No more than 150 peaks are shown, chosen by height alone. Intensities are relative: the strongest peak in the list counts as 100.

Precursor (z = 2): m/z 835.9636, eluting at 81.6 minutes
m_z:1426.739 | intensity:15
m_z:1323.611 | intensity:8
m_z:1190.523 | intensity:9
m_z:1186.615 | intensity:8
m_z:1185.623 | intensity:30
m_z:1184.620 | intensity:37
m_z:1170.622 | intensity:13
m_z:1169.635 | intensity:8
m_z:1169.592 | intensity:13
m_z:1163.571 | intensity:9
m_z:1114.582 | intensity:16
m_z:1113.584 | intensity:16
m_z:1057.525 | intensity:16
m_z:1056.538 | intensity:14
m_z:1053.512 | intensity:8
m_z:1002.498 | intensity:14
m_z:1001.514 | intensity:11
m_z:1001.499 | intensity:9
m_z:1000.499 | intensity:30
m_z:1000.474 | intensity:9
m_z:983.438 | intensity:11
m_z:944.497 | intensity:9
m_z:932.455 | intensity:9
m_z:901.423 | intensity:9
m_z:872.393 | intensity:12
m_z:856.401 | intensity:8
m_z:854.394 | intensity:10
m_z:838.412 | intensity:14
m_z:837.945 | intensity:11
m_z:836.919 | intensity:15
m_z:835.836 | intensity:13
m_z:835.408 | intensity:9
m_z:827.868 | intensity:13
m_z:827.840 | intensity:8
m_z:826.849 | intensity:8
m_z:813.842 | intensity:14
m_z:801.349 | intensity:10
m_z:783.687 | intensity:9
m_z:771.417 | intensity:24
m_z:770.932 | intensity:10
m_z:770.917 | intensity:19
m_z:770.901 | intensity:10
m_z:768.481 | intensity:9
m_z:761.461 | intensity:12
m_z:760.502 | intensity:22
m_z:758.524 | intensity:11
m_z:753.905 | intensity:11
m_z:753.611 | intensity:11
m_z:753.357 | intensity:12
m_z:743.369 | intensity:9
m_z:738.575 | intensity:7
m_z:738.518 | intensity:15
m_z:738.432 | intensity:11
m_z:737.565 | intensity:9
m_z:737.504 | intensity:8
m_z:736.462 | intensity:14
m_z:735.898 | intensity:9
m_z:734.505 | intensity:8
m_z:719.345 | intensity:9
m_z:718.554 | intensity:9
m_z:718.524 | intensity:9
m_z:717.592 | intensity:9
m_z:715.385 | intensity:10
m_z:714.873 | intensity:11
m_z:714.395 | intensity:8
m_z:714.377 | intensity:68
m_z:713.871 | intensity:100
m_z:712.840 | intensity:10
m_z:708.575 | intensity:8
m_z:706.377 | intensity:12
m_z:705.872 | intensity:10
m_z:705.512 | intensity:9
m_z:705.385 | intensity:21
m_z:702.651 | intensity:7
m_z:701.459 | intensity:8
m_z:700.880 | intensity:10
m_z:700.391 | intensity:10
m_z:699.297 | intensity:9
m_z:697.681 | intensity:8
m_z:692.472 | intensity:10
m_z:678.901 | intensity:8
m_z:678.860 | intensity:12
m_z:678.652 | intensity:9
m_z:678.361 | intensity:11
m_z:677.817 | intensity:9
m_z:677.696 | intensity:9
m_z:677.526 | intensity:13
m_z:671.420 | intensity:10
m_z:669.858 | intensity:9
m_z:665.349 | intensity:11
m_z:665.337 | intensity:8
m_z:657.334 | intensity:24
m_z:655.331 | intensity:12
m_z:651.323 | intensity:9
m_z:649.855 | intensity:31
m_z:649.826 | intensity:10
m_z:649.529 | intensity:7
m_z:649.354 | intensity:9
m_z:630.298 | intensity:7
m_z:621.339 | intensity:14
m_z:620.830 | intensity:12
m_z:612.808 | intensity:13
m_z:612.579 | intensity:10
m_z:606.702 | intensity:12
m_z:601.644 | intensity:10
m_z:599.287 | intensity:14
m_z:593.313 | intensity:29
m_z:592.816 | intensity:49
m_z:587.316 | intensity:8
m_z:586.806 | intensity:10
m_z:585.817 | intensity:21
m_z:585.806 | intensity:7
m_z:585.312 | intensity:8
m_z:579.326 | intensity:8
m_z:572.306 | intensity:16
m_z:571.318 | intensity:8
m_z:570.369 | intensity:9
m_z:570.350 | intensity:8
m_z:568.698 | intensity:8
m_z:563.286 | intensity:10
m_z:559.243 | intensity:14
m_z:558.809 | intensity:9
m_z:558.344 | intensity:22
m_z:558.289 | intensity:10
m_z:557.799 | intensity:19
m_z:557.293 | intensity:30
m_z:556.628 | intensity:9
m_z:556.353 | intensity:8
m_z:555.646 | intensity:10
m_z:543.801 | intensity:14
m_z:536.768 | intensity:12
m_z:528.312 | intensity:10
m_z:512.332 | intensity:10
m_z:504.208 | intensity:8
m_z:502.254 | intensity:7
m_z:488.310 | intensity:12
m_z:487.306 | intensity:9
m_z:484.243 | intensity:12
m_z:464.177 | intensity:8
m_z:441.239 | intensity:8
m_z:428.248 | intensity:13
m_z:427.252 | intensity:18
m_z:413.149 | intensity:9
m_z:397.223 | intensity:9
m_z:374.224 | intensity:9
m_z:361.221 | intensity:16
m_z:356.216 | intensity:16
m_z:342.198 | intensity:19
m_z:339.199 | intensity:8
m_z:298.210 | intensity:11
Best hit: KPPTFGDASVIALELL
Confidence in the match: 0.85
Close rivals: another sequence or form (prob. 0.15)
Modified residues: none
Mass error: -9.8 ppm
Backbone bonds with an ion: 8 of 15
Order taken from the database: K1-F5, G6-D7, A8-S9
Peaks accounted for: 298.210 = IAL internal, 356.216 = y3-H2O, 374.224 = y3, 427.252 = IALE internal, 487.306 = y4, 557.293 = b11++, 557.799 = b11++ iso1, 558.344 = y5, 571.318 = b5, 592.816 = b12++, 593.313 = b12++ iso1, 649.354 = b13++, 671.420 = y6, 713.871 = b14++, 714.377 = b14++ iso1, 714.873 = b14++ iso2, 743.369 = b7, 901.423 = b9, 1000.499 = b10, 1001.499 = b10 iso1, 1113.584 = b11, 1114.582 = b11 iso1, 1184.620 = b12, 1185.623 = b12 iso1, 1426.739 = b14

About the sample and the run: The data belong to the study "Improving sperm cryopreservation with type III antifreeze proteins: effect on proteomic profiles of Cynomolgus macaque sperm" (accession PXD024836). The sample: organism: Macaca fascicularis; material: sperm. Protease used: trypsin. Instrument for these spectra: timsTOF Pro.